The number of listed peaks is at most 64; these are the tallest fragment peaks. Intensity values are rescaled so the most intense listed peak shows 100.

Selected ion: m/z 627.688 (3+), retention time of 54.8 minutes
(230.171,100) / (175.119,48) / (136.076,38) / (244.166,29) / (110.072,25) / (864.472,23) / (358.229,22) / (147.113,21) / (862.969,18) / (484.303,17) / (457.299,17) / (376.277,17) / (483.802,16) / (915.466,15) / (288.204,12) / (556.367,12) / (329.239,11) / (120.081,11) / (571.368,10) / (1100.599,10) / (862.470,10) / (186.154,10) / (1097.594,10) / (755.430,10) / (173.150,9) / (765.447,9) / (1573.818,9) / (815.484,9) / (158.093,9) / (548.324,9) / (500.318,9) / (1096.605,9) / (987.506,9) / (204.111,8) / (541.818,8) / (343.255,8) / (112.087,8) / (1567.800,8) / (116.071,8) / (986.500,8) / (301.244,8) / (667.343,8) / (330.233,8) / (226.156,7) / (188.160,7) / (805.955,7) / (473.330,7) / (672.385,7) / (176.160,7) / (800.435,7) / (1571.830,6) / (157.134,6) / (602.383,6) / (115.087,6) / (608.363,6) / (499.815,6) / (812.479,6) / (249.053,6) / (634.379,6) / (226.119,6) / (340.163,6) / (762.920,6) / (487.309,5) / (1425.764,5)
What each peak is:
- 175.119: y1
- 483.802: y6^2
- 358.229: b1
- 457.299: b2
- 556.367: b3
- 800.435: b5
- 915.466: b6
- 986.500: b7
- 158.093: y1-NH3
- 602.383: y3-NH3
- 765.447: y4-NH3
- 330.233: a1
- 608.363: internal-YSK[TMT6plex]
- 112.087: imm R-NH3
- 136.076: imm Y
- 230.171: tag ion
- 484.303: y6^2+i
- 987.506: b7+i
Potential peptides:
1) [TMT6plex]-QVVEDDAIYSK[TMT6plex]R [firm]
Modified residues: a TMT 6/10/11-plex tag on the N-terminus and a TMT 6/10/11-plex tag on K11 | Chemical formula: C77[13C]8H139N19[15N]2O26 | Backbone bonds with an ion: 7 of 11 | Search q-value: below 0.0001 | Measured neutral mass: 1880.042 Da | Order not fixed by the main ion series: E4-D5, I8-K11

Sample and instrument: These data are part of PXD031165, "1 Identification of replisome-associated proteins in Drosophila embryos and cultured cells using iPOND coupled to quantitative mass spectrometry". Organism(s): Drosophila melanogaster. iPOND (isolation of proteins on nascent DNA) coupled to TMT quantitative proteomics was used to identify replication fork-associated proteins in post-MZT Drosophila embryos and cultured S2 cells. EdU pulse-labelled samples were compared with thymidine chase controls across biological replicates multiplexed in one TMT experiment per system. Sample conditions: extract: iPOND streptavidin pull-down of EdU-labelled nascent chromatin; multiplexed conditions: EdU pulse and thymidine chase replicates. Enzyme: trypsin. The experiment used HCD for fragmentation.